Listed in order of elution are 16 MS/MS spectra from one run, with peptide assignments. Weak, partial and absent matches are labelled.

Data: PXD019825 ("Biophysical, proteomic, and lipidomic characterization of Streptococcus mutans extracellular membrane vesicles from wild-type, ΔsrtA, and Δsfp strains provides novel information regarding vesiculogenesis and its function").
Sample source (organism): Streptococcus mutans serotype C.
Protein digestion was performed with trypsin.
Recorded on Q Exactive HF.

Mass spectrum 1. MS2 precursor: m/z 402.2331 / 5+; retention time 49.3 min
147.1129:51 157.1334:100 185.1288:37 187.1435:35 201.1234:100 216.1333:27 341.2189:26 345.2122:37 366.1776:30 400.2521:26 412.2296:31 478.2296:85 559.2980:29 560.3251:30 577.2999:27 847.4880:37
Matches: {"SKAIIKLDHIDITFHQK": "90%"}
Elemental formula: C92H151N25O25; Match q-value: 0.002; Protein's organism: Streptococcus mutans; Stretches of unproven order: S1-K2, A3-I4, I5-T13, H15-Q16
What each peak is:
* 147.1129 = y1 +K
* 412.2296 = y3 +HQ
* 559.2980 = y4 +F
* 216.1333 = b2 +SK
* 400.2521 = b4 +AI
* 366.1776 = LDH internal

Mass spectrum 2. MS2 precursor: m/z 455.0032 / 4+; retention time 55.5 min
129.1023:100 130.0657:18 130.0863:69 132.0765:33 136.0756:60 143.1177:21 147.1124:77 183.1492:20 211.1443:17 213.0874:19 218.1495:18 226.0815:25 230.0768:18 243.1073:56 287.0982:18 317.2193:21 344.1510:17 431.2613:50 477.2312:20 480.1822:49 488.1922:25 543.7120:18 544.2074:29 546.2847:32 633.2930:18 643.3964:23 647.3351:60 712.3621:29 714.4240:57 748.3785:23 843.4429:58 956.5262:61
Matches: {"NQAYRPLLLTTDNGIK": "99%"}
Elemental formula: C80H133N23O25; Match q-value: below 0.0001; Stretches of unproven order: N1-Q2, A3-L7, G14-I15
What each peak is:
* 147.1124 = y1 +K
* 317.2193 = y3 +GI
* 431.2613 = y4 +N
* 546.2847 = y5 +D
* 647.3351 = y6 +T
* 748.3785 = y7 +T
* 243.1073 = b2 +NQ
* 843.4429 = b7
* 956.5262 = b8 +L
* 129.1023 = y1-H2O
* 130.0863 = y1-NH3
* 226.0815 = b2-NH3
* 183.1492 = PL-CO internal
* 211.1443 = PL internal
* 230.0768 = DN internal
* 287.0982 = DNG internal
* 136.0756 = immonium Y

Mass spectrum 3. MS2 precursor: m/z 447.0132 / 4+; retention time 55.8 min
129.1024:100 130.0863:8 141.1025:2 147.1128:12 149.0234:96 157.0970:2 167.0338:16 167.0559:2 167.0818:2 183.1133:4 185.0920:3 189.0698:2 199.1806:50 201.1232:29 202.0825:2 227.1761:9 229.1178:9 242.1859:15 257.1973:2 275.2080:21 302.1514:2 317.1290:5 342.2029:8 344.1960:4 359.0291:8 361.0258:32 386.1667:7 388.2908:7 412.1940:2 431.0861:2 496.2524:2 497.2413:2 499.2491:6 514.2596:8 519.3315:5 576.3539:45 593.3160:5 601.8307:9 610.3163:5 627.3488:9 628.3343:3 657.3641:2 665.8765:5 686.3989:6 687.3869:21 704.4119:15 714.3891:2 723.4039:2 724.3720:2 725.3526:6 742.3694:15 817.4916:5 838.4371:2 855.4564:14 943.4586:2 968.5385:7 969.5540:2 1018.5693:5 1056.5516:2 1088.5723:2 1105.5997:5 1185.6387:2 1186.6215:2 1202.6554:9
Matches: {"LLDIKPSSNLQGMIKK": "99%"}
Elemental formula: C79H141N21O23S; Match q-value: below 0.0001; Stretches of unproven order: S8-N9
What each peak is:
* 147.1128 = y1 +K
* 275.2080 = y2 +K
* 388.2908 = y3 +I
* 519.3315 = y4 +M
* 576.3539 = y5 +G
* 704.4119 = y6 +Q
* 817.4916 = y7 +L
* 1018.5693 = y9 +SN
* 1105.5997 = y10 +S
* 1202.6554 = y11 +P
* 601.8307 = y11^2
* 665.8765 = y12^2 +K
* 227.1761 = b2 +LL
* 342.2029 = b3 +D
* 968.5385 = b9
* 129.1024 = y1-H2O
* 130.0863 = y1-NH3
* 257.1973 = y2-H2O
* 687.3869 = y6-NH3
* 344.1960 = y6-NH3^2
* 1088.5723 = y10-NH3
* 1185.6387 = y11-NH3
* 593.3160 = y11-NH3^2
* 657.3641 = y12-NH3^2
* 199.1806 = a2
* 302.1514 = GMI internal
* 317.1290 = QGM internal
* 386.1667 = PSSN internal
* 499.2491 = PSSNL internal

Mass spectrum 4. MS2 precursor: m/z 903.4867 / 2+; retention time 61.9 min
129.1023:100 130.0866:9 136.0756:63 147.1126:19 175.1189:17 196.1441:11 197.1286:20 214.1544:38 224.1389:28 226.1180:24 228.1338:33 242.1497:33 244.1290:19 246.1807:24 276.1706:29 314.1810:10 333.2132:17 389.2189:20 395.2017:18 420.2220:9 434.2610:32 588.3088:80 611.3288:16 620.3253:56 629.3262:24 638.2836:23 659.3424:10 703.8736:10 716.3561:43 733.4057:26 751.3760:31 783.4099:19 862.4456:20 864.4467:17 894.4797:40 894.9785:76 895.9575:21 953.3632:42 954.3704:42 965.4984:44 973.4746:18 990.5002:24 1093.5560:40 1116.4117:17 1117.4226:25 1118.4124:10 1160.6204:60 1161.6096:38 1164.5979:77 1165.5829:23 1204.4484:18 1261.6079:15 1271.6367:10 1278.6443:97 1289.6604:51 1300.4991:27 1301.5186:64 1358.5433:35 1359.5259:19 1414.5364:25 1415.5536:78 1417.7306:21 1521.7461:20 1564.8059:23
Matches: {"QLFKEGLQEIGETSVK": "99%"}
Elemental formula: C80H132N20O27; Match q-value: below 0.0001; Protein's organism: Streptococcus mutans; Stretches of unproven order: Q1-L2, G6-L7, G11-E12
What each peak is:
* 147.1126 = y1 +K
* 246.1807 = y2 +V
* 333.2132 = y3 +S
* 434.2610 = y4 +T
* 620.3253 = y6 +GE
* 733.4057 = y7 +I
* 862.4456 = y8 +E
* 990.5002 = y9 +Q
* 1160.6204 = y11 +GL
* 1289.6604 = y12 +E
* 1417.7306 = y13 +K
* 1564.8059 = y14 +F
* 242.1497 = b2 +QL
* 389.2189 = b3 +F
* 129.1023 = y1-H2O
* 130.0866 = y1-NH3
* 973.4746 = y9-NH3
* 1271.6367 = y12-H2O
* 224.1389 = b2-H2O
* 629.3262 = b5-NH3
* 214.1544 = a2
* 894.4797 = p-H2O^2
* 894.9785 = p-NH3^2

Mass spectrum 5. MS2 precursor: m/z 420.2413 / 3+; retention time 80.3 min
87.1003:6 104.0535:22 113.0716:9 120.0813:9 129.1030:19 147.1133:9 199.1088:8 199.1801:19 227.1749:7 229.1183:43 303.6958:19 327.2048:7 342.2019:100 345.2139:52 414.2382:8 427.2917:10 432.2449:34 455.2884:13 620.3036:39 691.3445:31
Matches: {"IDLIIAGMSPTK": "99%"}
Elemental formula: C56H99N13O17S; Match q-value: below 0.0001; Protein's organism: Streptococcus mutans; Stretches of unproven order: I1-D2, G7-M8, P10-T11
What each peak is:
* 147.1133 = y1 +K
* 345.2139 = y3 +PT
* 432.2449 = y4 +S
* 620.3036 = y6 +GM
* 691.3445 = y7 +A
* 229.1183 = b2 +ID
* 342.2019 = b3 +L
* 455.2884 = b4 +I
* 129.1030 = y1-H2O
* 327.2048 = y3-H2O
* 427.2917 = a4
* 414.2382 = p-H2O^3
* 199.1088 = PT internal
* 199.1801 = LI-CO internal
* 227.1749 = LI internal
* 104.0535 = immonium M

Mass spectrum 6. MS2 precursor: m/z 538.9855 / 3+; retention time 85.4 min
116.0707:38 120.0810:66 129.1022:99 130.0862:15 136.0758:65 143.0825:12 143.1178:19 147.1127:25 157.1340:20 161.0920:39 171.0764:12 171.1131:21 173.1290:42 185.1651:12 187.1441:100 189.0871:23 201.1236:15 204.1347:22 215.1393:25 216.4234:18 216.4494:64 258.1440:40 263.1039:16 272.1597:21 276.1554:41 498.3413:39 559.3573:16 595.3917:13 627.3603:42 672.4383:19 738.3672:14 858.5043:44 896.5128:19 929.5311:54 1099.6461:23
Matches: {"STITIGLADALNKIGK": "99%"}
Elemental formula: C71H127N19O23; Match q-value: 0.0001; Protein's organism: Streptococcus mutans; Stretches of unproven order: S1-T2, I3-I5, G6-A8, D9-A10, N12-I14
What each peak is:
* 147.1127 = y1 +K
* 204.1347 = y2 +G
* 559.3573 = y5 +NKI
* 672.4383 = y6 +L
* 858.5043 = y8 +DA
* 1099.6461 = y11 +GLA
* 189.0871 = b2 +ST
* 129.1022 = y1-H2O
* 130.0862 = y1-NH3
* 171.0764 = b2-H2O
* 161.0920 = a2
* 272.1597 = TIG internal

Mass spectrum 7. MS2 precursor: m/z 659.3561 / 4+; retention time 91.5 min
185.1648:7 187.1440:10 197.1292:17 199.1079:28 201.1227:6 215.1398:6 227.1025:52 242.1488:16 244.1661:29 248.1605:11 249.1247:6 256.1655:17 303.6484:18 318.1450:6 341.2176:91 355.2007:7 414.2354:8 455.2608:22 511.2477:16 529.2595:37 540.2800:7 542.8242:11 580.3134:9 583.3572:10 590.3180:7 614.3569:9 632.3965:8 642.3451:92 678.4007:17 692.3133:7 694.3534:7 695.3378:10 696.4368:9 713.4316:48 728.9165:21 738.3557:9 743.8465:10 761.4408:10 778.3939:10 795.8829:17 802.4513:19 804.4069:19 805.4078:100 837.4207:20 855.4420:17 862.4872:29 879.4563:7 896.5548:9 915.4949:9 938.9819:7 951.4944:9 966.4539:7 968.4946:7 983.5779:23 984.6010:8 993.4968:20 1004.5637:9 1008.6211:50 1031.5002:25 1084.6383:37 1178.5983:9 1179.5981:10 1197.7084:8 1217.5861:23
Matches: {"KGDIDIYPEFTGTITSSLLKNPPK": "99%"}
Elemental formula: C120H192N28O38; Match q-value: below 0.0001; Protein's organism: Streptococcus mutans; Stretches of unproven order: K1-I4, P8-E9, G12-T13, S17-L18, P23-K24
What each peak is:
* 244.1661 = y2 +PK
* 341.2176 = y3 +P
* 455.2608 = y4 +N
* 583.3572 = y5 +K
* 696.4368 = y6 +L
* 896.5548 = y8 +SL
* 983.5779 = y9 +S
* 1084.6383 = y10 +T
* 542.8242 = y10^2
* 1197.7084 = y11 +I
* 678.4007 = y13^2 +GT
* 728.9165 = y14^2 +T
* 802.4513 = y15^2 +F
* 915.4949 = y17^2 +PE
* 414.2354 = b4
* 529.2595 = b5 +D
* 642.3451 = b6 +I
* 805.4078 = b7 +Y
* 1031.5002 = b9 +PE
* 199.1079 = b4-NH3^2
* 511.2477 = b5-H2O
* 187.1440 = TI-CO internal
* 197.1292 = TI-H2O internal
* 201.1227 = SL internal
* 215.1398 = TI internal
* 227.1025 = PE internal
* 249.1247 = FT internal
Apparently also in the isolation window: VGVLQYVSHNALDEIYR (3+, m/z 659.35): b3 256.1655, y5 695.3378, y7 879.4563, y8 993.4968, y10 1217.5861

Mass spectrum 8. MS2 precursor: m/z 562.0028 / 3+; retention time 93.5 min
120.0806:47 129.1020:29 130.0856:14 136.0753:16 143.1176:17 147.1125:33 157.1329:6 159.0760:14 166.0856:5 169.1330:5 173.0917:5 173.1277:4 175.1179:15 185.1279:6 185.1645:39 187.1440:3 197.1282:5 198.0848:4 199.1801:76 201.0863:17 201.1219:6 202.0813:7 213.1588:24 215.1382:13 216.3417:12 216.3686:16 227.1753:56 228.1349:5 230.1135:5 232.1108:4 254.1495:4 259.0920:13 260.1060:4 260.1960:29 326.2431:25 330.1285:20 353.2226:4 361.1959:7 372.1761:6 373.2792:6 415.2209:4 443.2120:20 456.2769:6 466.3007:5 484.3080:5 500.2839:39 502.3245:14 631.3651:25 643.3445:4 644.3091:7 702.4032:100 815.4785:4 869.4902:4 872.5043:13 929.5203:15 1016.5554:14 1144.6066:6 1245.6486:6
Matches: {"IIVITGASGGLAEEIIK": "99%"}
Elemental formula: C76H134N18O24; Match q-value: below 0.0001; Protein's organism: Streptococcus mutans; Stretches of unproven order: G6-A7
What each peak is:
* 147.1125 = y1 +K
* 260.1960 = y2 +I
* 373.2792 = y3 +I
* 187.1440 = y3^2
* 502.3245 = y4 +E
* 631.3651 = y5 +E
* 702.4032 = y6 +A
* 815.4785 = y7 +L
* 872.5043 = y8 +G
* 929.5203 = y9 +G
* 1016.5554 = y10 +S
* 1144.6066 = y12 +GA
* 1245.6486 = y13 +T
* 227.1753 = b2 +II
* 326.2431 = b3 +V
* 129.1020 = y1-H2O
* 130.0856 = y1-NH3
* 484.3080 = y4-H2O
* 199.1801 = a2
* 157.1329 = LA-CO internal
* 159.0760 = TG internal
* 173.0917 = AE-CO internal
* 185.1279 = LA internal
* 185.1645 = IV-CO internal
* 197.1282 = IT-H2O internal
* 201.0863 = AE internal
* 202.0813 = SGG internal
* 213.1588 = IV internal
* 215.1382 = IT internal
* 228.1349 = GGL internal
* 230.1135 = TGA internal
* 259.0920 = EE internal
* 330.1285 = AEE internal
* 372.1761 = EEI internal
* 443.2120 = LAEE internal

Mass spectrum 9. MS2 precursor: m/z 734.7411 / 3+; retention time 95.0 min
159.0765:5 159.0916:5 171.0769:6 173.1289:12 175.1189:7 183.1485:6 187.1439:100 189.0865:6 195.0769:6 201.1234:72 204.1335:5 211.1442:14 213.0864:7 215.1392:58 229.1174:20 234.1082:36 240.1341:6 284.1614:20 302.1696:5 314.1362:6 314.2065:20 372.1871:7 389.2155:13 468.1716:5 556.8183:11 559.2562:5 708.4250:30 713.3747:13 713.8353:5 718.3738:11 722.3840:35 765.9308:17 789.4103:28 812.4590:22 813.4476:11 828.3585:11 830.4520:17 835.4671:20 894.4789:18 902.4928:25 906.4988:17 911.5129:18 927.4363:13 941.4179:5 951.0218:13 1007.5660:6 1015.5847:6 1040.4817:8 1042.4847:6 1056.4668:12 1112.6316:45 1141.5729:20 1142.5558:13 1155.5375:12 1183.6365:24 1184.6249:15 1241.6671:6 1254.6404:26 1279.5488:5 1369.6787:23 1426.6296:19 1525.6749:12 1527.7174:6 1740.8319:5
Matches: {"KGEVGELVVTGGGLAIGYLNQK": "90%"}
Elemental formula: C98H164N26O31; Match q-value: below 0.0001; Protein's organism: Streptococcus mutans; Stretches of unproven order: K1-L7, T10-G13, G17-L19, N20-K22
What each peak is:
* 389.2155 = y3 +NQK
* 722.3840 = y6 +GYL
* 835.4671 = y7 +I
* 906.4988 = y8 +A
* 713.3747 = b7
* 812.4590 = b8 +V
* 911.5129 = b9 +V
* 1183.6365 = b13
* 372.1871 = y3-NH3
* 894.4789 = b9-NH3

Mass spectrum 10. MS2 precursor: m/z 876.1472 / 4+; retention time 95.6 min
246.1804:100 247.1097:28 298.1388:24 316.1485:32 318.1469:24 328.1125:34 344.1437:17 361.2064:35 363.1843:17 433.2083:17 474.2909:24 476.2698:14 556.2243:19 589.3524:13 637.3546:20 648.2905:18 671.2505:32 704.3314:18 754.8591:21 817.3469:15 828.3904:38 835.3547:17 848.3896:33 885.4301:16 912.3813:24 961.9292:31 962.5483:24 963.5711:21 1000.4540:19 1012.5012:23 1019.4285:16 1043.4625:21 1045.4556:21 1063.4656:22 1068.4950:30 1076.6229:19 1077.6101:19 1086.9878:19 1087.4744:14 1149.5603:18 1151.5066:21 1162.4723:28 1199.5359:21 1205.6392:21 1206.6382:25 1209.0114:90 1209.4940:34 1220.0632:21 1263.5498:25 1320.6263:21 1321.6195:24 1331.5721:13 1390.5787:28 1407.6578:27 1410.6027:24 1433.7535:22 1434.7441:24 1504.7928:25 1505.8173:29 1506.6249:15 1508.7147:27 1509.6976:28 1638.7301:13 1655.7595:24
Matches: {"LDSYASSHTTPDDLDDIFTSGNHNNFYLDVK": "90%"}
Elemental formula: C153H221N39O56; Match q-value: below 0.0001; Protein's organism: Streptococcus mutans; Stretches of unproven order: L1-S3, Y4-T10, P11-D13, L14-I17, G21-N22, N24-F26, V30-K31
What each peak is:
* 246.1804 = y2 +VK
* 361.2064 = y3 +D
* 474.2909 = y4 +L
* 637.3546 = y5 +Y
* 1012.5012 = y8 +NNF
* 1149.5603 = y9 +H
* 1320.6263 = y11 +GN
* 1407.6578 = y12 +S
* 704.3314 = y12^2
* 1508.7147 = y13 +T
* 754.8591 = y13^2
* 1655.7595 = y14 +F
* 828.3904 = y14^2
* 1220.0632 = y21^2
* 316.1485 = b3 +LDS
* 1063.4656 = b10
* 1390.5787 = b13 +PDD
* 1638.7301 = y14-NH3
* 298.1388 = b3-H2O
* 1045.4556 = b10-H2O
* 328.1125 = PDD internal
* 344.1437 = DDL internal
* 556.2243 = PDDLD internal
* 671.2505 = PDDLDD internal
* 1321.6195 = y11 13C

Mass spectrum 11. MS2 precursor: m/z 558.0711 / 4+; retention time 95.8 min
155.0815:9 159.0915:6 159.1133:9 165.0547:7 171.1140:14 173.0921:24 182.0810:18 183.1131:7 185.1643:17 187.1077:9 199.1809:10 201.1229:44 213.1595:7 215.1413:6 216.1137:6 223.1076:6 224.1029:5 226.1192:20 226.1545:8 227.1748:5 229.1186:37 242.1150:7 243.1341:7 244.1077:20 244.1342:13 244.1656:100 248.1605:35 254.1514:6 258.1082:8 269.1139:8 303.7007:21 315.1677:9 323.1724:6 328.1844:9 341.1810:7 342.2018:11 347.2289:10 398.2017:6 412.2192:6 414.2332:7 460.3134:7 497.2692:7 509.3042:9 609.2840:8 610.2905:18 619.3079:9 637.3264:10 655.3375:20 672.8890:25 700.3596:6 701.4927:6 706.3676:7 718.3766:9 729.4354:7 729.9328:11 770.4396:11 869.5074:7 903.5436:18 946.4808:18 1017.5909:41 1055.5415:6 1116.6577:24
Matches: {"VATAATASVLDIVNSDKLLVTK": "99%"}
Elemental formula: C98H173N25O33; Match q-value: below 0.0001; Protein's organism: Streptococcus mutans; Stretches of unproven order: V1-A2, T3-A5, T6-V9, D11-I12, S15-D16, K17-L18, T21-K22
What each peak is:
* 248.1605 = y2 +TK
* 347.2289 = y3 +V
* 460.3134 = y4 +L
* 701.4927 = y6 +KL
* 903.5436 = y8 +SD
* 1017.5909 = y9 +N
* 509.3042 = y9^2
* 1116.6577 = y10 +V
* 672.8890 = y12^2 +DI
* 729.4354 = y13^2 +L
* 171.1140 = b2 +VA
* 414.2332 = b5 +TAA
* 770.4396 = y14-NH3^2
* 254.1514 = b3-H2O
* 497.2692 = b6-H2O
* 655.3375 = b8-H2O
* 244.1656 = a3
* 155.0815 = AT-H2O internal
* 159.1133 = SV-CO internal
* 173.0921 = AT internal
* 183.1131 = VT-H2O internal
* 185.1643 = VL-CO internal
* 187.1077 = SV internal
* 199.1809 = LL-CO internal
* 201.1229 = VT internal
* 213.1595 = VL internal
* 227.1748 = LL internal
* 229.1186 = LD internal
* 315.1677 = ATAA internal
* 328.1844 = VLD internal
* 342.2018 = LDI internal
* 729.9328 = y13^2 13C

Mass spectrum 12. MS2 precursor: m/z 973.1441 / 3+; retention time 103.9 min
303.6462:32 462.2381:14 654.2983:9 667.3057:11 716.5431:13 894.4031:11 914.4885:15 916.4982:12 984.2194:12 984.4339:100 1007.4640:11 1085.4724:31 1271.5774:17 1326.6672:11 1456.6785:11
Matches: {"ILPEGYYGNIELNGLSVTPGYYNNEK": "60%"}
What each peak is:
* 667.3057 = y5
* 984.4339 = y8 +PGY
* 1085.4724 = y9 +T
* 1271.5774 = y11 +SV
* 1007.4640 = b9

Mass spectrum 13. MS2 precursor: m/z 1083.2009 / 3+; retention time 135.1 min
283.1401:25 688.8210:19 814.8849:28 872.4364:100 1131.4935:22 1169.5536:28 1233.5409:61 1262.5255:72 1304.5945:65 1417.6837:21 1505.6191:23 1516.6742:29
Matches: {"IPGQPSDYSEGMIASLLALADVM[Oxidation]PTGYHAAR": "60%"}
What each peak is:
* 872.4364 = y8
* 1304.5945 = y12
* 1417.6837 = y13 +L
* 1131.4935 = b11
* 1262.5255 = b12 +M
* 1516.6742 = b15-NH3
* 283.1401 = PGQ internal

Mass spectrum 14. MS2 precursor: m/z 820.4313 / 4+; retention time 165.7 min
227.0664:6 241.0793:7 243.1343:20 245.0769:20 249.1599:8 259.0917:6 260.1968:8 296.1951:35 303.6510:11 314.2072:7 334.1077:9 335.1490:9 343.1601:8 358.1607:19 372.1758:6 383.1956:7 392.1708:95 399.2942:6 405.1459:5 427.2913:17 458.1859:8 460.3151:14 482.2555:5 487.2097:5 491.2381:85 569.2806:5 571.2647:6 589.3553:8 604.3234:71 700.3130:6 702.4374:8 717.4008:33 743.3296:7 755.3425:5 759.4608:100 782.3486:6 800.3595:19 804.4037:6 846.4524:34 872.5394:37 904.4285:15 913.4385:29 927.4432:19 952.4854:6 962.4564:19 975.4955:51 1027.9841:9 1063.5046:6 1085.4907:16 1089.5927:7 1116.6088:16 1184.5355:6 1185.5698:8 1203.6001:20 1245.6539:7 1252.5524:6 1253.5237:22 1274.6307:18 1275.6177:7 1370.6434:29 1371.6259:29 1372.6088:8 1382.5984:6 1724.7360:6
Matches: {"VTLLQNTDEDIHEVAEILEDEIGLETVLK": "90%"}
Elemental formula: C143H236N34O53; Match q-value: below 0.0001; Protein's organism: Streptococcus mutans; Stretches of unproven order: V1-L3, Q5-D10, I11-V14, A15-E16, D20-E21, T26-V27, L28-K29
What each peak is:
* 260.1968 = y2 +LK
* 460.3151 = y4 +TV
* 589.3553 = y5 +E
* 702.4374 = y6 +L
* 759.4608 = y7 +G
* 872.5394 = y8 +I
* 1116.6088 = y10 +DE
* 1245.6539 = y11 +E
* 717.4008 = y19^3
* 314.2072 = b3 +VTL
* 427.2913 = b4 +L
* 804.4037 = b14^2
* 904.4285 = b16^2 +AE
* 296.1951 = b3-H2O
* 399.2942 = a4
* 358.1607 = EDI internal

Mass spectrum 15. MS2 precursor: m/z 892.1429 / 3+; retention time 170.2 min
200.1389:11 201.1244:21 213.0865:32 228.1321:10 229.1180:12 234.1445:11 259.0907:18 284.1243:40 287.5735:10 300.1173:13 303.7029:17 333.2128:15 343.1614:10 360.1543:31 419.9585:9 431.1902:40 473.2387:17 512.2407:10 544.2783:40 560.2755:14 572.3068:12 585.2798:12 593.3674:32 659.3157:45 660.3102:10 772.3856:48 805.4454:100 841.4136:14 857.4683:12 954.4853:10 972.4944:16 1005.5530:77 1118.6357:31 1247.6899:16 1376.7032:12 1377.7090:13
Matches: {"LDPDAFISILNVEEIISPDFIVSK": "99%"}
Elemental formula: C124H196N26O39; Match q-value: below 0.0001; Protein's organism: Streptococcus mutans; Stretches of unproven order: L1-D2, P3-A5, S8-I9, L10-V12, I16-S17, P18-D19, F20-I21, S23-K24
What each peak is:
* 234.1445 = y2 +SK
* 333.2128 = y3 +V
* 593.3674 = y5 +FI
* 805.4454 = y7 +PD
* 1005.5530 = y9 +IS
* 1118.6357 = y10 +I
* 1247.6899 = y11 +E
* 1376.7032 = y12 +E
* 229.1180 = b2 +LD
* 512.2407 = b5 +PDA
* 659.3157 = b6 +F
* 772.3856 = b7 +I
* 972.4944 = b9 +SI
* 841.4136 = b8-H2O
* 954.4853 = b9-H2O
* 201.1244 = a2
* 200.1389 = LN-CO internal
* 213.0865 = DP internal
* 228.1321 = LN internal
* 259.0907 = EE internal
* 284.1243 = PDA internal
* 300.1173 = SPD internal
* 343.1614 = NVE internal
* 360.1543 = PDF internal
* 431.1902 = PDAF internal
* 473.2387 = PDFI internal
* 544.2783 = PDAFI internal
* 572.3068 = PDFIV internal
* 1377.7090 = y12 13C

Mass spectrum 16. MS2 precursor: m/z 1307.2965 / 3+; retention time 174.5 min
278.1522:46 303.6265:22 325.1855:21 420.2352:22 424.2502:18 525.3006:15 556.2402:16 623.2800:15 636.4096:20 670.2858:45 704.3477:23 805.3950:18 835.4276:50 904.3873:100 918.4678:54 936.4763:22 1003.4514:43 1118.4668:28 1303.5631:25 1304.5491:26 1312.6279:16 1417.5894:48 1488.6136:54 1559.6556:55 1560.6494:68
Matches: {"VGASMYLLTPINVIVDAEEMTLAANGQDVSFNYDMK": "90%"}
Elemental formula: C172H271N41O57S3; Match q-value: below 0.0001; Protein's organism: Streptococcus mutans; Stretches of unproven order: V1-L8, P10-L22, G26-Q27, S30-F31, Y33-D34, M35-K36
What each peak is:
* 278.1522 = y2 +MK
* 556.2402 = y4 +YD
* 670.2858 = y5 +N
* 904.3873 = y7 +SF
* 1003.4514 = y8 +V
* 1118.4668 = y9 +D
* 1303.5631 = y11 +GQ
* 1417.5894 = y12 +N
* 1488.6136 = y13 +A
* 1559.6556 = y14 +A
* 835.4276 = b8
* 936.4763 = b9 +T
* 704.3477 = b7-H2O
* 918.4678 = b9-H2O
* 325.1855 = PIN internal
* 424.2502 = PINV internal
* 1560.6494 = y14 13C